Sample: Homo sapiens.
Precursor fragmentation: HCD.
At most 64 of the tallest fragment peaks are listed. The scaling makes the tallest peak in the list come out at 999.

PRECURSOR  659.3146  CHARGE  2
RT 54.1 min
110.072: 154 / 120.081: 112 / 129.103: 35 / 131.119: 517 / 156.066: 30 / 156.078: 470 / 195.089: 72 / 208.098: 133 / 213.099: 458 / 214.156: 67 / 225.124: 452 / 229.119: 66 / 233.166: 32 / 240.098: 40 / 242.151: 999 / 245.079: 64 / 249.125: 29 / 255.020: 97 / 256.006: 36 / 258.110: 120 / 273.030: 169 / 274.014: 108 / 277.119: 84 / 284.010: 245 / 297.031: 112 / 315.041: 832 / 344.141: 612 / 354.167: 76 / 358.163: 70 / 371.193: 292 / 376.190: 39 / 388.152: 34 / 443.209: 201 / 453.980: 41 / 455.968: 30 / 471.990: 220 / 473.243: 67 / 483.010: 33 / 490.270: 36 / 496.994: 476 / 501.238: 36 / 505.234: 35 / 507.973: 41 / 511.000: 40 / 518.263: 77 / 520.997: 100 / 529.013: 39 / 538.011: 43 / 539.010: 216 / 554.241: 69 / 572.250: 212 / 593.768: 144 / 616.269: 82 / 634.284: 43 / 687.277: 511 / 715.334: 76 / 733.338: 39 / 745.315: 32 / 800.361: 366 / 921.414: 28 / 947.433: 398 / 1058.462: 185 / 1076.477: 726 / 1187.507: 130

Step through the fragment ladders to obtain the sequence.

The precursor is at m/z 659.3146, its charge is 2+, and its neutral mass is 1316.615 Da.

y-ion ladder, read starting at the C-terminus, from H2O plus a proton (19.018):
y1 156.078: +137.060 = H
y2 213.099: +57.021 = G
y3 344.141: +131.042 = M
y4 443.209: +99.068 = V
y5 572.250: +129.041 = E
y6 687.277: +115.027 = D
y7 800.361: +113.084 = L/I
y8 947.433: +147.072 = F
y9 1076.477: +129.044 = E
The last y ion falls 241.14 short of MH+, which corresponds to a gap (could be L/I + Q, in either order)

b-ion series, N-terminus onward, starting at 1.007 (a proton):
b2 242.151: +241.144 = a gap (could be L/I + Q, in either order)
b3 371.193: +129.042 = E
b4 518.263: +147.070 = F

Together the steps give [241.144 Da]EFLDEVMGH, with each open stretch written as its mass. Mass does not tell L from I, so L stands for either.

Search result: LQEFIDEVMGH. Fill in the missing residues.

The gap of 241.144 is LQ, calculated 241.143.
The peptide's calculated mass is 1316.607 Da.

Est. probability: 0.99
What each peak is: [(110.072, "immonium H"), (120.081, "immonium F"), (156.078, "y1"), (195.089, "y2-H2O"), (213.099, "y2"), (214.156, "a2"), (225.124, "b2-NH3"), (229.119, "ID internal"), (240.098, "QE-H2O internal"), (242.151, "b2"), (245.079, "DE internal"), (249.125, "EF-CO internal"), (258.110, "QE internal"), (277.119, "EF internal"), (344.141, "y3"), (354.167, "b3-NH3"), (358.163, "IDE internal"), (371.193, "b3"), (376.190, "FID internal"), (443.209, "y4"), (490.270, "a4"), (501.238, "b4-NH3"), (505.234, "EFID internal"), (518.263, "b4"), (554.241, "y5-H2O"), (572.250, "y5"), (593.768, "y10-H2O++"), (687.277, "y6"), (800.361, "y7"), (947.433, "y8"), (1058.462, "y9-H2O"), (1076.477, "y9"), (1187.507, "y10-NH3")]